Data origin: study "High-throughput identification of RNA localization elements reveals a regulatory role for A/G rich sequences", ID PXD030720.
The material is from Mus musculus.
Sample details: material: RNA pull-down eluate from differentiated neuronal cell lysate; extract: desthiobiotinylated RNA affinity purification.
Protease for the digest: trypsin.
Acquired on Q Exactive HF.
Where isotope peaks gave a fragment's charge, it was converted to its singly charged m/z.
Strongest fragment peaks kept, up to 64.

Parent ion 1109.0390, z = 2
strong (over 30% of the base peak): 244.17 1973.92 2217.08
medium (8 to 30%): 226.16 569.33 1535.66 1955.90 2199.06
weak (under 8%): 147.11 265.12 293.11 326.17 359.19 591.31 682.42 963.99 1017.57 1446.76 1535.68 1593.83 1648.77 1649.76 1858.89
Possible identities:
1. EYFGQFGEIEAIELPIDPK + a sodium ion in place of a proton (+21.982 Da) (site open) | 40%
2. another sequence or form | 60%
Fragment assignments:
- y1, 147.11
- y2-H2O, 226.16
- y2, 244.17
- a2, 265.12
- b2, 293.11
- int(PID), 326.17
- y3, 359.19
- y5, 569.33
- y6, 682.42
- y9, 1017.57
- b13, 1535.66
- b16, 1858.89
- b17-H2O, 1955.90
- b17, 1973.92
- p, 2217.08